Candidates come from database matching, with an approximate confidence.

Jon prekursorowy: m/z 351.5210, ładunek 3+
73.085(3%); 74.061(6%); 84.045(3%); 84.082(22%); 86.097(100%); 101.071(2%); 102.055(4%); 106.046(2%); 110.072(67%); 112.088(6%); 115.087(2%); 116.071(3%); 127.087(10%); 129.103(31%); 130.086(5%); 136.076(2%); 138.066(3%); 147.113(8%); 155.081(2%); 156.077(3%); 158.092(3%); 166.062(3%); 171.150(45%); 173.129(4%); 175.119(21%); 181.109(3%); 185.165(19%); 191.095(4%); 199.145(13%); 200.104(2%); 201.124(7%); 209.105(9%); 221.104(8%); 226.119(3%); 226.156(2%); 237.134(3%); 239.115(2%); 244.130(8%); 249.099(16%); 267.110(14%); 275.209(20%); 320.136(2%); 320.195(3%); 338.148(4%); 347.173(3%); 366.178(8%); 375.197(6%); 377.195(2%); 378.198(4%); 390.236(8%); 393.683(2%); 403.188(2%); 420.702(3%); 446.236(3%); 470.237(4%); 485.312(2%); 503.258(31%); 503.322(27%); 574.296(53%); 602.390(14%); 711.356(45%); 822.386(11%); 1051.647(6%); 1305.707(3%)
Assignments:
- y1, 175.119
- y3, 375.197
- y4, 446.236
- y5, 503.258
- y6, 574.296
- y7, 711.356
- y8++, 420.702
- y9++, 470.237
- y1-NH3, 158.092
- y7-H2O++, 347.173
- y8-H2O, 822.386
- a2, 185.165
- internal HA-CO, 181.109
- internal AGA, 200.104
- internal HA, 209.105
- internal EH-CO, 239.115
- internal EH-H2O, 249.099
- internal EH, 267.110
- internal EHA-H2O, 320.136
- internal EHA, 338.148
- internal VEH, 366.178
- imm(E-H2O), 84.045
- imm(L/I), 86.097
- imm(E), 102.055
- imm(H), 110.072
- imm(R-NH3), 112.088
Best candidate: LVEHAGAAER
ID confidence: almost certain
Theoretical neutral mass: 1051.5411 Da
Precursor mass error: +0.1 ppm
Intensity explained: 60%
Bonds covered: 8 of 9
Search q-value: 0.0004
From protein: Redox sensor histidine kinase response regulator DevS (devS2, A0ABY3ZBT6)
Measured neutral mass: 1051.541 Da

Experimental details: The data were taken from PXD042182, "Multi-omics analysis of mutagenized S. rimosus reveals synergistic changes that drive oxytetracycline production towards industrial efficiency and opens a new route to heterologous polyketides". Origin (species): Streptomyces rimosus subsp. rimosus. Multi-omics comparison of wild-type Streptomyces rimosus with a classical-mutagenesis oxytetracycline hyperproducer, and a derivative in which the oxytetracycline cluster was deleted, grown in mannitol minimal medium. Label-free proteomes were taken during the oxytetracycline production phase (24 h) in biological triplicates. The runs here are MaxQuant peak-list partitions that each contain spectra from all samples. Recorded for this sample: material: cells. The sample was digested using trypsin. Analysis was carried out on Q Exactive HF. The software merged each recognised isotope cluster into one peak at charge 1.